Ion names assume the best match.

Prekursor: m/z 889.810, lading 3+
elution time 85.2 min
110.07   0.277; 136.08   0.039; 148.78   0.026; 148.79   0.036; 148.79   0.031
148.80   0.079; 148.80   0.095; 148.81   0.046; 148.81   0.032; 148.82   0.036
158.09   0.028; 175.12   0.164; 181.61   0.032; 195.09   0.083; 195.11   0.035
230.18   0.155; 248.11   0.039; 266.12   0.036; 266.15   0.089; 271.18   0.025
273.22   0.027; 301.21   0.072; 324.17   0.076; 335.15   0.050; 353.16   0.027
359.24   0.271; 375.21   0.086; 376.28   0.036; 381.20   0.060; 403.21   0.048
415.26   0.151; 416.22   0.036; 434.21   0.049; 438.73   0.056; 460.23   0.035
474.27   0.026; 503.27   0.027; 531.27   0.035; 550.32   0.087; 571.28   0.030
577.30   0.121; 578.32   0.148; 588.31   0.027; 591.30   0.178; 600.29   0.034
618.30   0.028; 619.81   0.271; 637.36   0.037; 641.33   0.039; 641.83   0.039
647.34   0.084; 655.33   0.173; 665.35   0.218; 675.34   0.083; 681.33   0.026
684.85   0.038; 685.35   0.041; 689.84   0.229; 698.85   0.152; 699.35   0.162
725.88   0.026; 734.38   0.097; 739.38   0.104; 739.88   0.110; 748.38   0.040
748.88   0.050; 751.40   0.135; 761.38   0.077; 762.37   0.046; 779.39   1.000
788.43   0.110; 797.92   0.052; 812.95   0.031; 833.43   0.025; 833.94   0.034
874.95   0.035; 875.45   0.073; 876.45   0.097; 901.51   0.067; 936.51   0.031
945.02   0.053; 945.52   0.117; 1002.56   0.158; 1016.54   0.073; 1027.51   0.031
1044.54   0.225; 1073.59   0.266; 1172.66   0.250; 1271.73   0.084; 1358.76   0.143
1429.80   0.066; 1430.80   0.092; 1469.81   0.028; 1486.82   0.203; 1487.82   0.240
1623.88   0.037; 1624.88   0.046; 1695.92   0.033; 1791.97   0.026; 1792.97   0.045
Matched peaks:
* 175.12 = y1 +R
* 359.24 = y3 +AL
* 474.27 = y4 +D
* 588.31 = y5 +N
* 675.34 = y6 +S
* 788.43 = y7 +L
* 901.51 = y8 +I
* 1002.56 = y9 +T
* 1073.59 = y10 +A
* 1172.66 = y11 +V
* 1271.73 = y12 +V
* 1358.76 = y13 +S
* 1429.80 = y14 +A
* 1486.82 = y15 +G
* 1623.88 = y16 +H
* 1791.97 = y18 +PA
* 945.02 = y19^2+ +P
* 578.32 = b3 +[+229.1629]-ANY
* 665.35 = b4 +S
* 779.39 = b5 +N
* 876.45 = b6 +P
* 1044.54 = b8 +PA
* 591.30 = b9^2+ +H
* 619.81 = b10^2+ +G
* 655.33 = b11^2+ +A
* 698.85 = b12^2+ +S
* 748.38 = b13^2+ +V
* 797.92 = b14^2+ +V
* 833.43 = b15^2+ +A
* 158.09 = y1-NH3
* 271.18 = y2-NH3
* 571.28 = y5-NH3
* 1469.81 = y15-NH3
* 936.51 = y19-NH3^2+
* 647.34 = b4-H2O
* 761.38 = b5-H2O
* 1027.51 = b8-NH3
* 689.84 = b12-H2O^2+
* 739.38 = b13-H2O^2+
* 874.95 = b16-H2O^2+
* 1016.54 = a8
* 195.09 = internal HG
* 195.11 = internal PP
* 266.12 = internal AHG
* 266.15 = internal PPA
* 353.16 = internal HGAS
* 403.21 = internal PPAH
* 415.26 = internal TILS
* 434.21 = internal PAHGA
* 460.23 = internal PPAHG
* 531.27 = internal PPAHGA
* 110.07 = immonium H
* 136.08 = immonium Y
* 699.35 = b12^2+ iso1
* 739.88 = b13-H2O^2+ iso1
* 748.88 = b13^2+ iso1
* 833.94 = b15^2+ iso1
* 875.45 = b16-H2O^2+ iso1
* 945.52 = y19^2+ iso1
* 1430.80 = y14 iso1
* 1487.82 = y15 iso1
* 1624.88 = y16 iso1
* 1792.97 = y18 iso1
Possible identities: {"[+229.1629]-ANYSNPPAHGASVVATILSNDALR": "99%"}
Intensity explained: 79%
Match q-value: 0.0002
Species: Escherichia coli
Precursor neutral mass: 2666.408 Da

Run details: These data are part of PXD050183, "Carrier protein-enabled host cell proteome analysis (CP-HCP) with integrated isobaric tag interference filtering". In terms of species, the sample is from Escherichia coli. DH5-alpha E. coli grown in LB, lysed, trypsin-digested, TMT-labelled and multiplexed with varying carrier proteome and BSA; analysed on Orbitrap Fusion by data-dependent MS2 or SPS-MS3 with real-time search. Recorded for this sample: strain: DH5-alpha; material: cell lysate digest; medium: LB broth. Proteins were proteolysed with trypsin. The peptide ions were fragmented by HCD; the mass spectrometer was Orbitrap Fusion.